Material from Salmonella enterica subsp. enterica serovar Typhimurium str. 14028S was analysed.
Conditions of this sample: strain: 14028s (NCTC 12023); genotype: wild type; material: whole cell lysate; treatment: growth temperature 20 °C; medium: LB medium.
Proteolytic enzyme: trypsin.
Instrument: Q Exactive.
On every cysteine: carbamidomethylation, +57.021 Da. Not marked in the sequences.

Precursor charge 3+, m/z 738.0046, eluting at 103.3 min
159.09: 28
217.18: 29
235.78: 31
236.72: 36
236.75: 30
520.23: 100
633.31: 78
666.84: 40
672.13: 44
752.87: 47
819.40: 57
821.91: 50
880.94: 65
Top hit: LQYVDESLSDDQWICGQR
Match confidence: low, 60%
Not ruled out: none found
Neutral mass: 2210.992 Da
Annotated peaks: 520.23 y4+, 633.31 y5+, 819.40 y6+, 159.09 imm(W)